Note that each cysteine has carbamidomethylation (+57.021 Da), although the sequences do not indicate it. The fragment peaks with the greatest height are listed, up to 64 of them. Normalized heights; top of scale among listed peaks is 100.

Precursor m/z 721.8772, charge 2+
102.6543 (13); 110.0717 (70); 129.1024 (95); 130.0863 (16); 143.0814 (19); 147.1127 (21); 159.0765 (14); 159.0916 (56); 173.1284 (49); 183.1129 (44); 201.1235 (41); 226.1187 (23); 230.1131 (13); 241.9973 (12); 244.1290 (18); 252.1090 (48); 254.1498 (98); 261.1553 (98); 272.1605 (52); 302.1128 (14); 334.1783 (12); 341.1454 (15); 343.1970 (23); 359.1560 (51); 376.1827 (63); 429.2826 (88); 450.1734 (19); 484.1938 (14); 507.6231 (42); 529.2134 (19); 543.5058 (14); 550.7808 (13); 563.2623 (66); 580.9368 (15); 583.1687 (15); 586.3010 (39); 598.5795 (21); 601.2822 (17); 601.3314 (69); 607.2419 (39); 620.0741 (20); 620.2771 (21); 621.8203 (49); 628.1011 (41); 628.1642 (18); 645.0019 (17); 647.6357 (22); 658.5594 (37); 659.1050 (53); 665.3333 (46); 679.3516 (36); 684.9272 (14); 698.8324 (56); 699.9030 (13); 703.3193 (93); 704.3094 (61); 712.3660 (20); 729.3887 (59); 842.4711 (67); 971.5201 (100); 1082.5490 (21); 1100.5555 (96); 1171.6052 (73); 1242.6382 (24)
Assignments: 147.1127 = y1, 429.2826 = y4, 601.3314 = y6, 729.3887 = y7, 842.4711 = y8, 971.5201 = y9, 1100.5555 = y10, 550.7808 = y10++, 1171.6052 = y11, 586.3010 = y11++, 1242.6382 = y12, 621.8203 = y12++, 665.3333 = y13++, 201.1235 = b2, 272.1605 = b3, 343.1970 = b4, 601.2822 = b6, 129.1024 = y1-H2O, 130.0863 = y1-NH3, 712.3660 = y7-NH3, 1082.5490 = y10-H2O, 183.1129 = b2-H2O, 254.1498 = b3-H2O, 173.1284 = a2, 143.0814 = internal-AA, 159.0765 = internal-SA, 230.1131 = internal-SAA, 359.1560 = internal-SAAE
Possible identities:
- LSAAEEIQGDGPKK - 0.99
Molecular formula: C61H103N17O23
Mass error: -1.0 ppm
Bond coverage: 10 of 13
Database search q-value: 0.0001
Protein match: Protein PAT1 homolog 1 (Patl1, Q3TC46)
Species: Mus musculus
Observed mass: 1441.740 Da

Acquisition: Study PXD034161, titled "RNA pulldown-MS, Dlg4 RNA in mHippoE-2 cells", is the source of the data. The sample material stems from Mus musculus. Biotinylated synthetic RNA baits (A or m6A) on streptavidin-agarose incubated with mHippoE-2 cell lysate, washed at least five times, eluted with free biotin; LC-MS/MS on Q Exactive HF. Recorded for this sample: strain: mHippoE-2; material: hippocampal cell line lysate; extract: RNA pulldown, streptavidin-agarose, biotin elution. Cleaved with trypsin. The instrument was Q Exactive HF.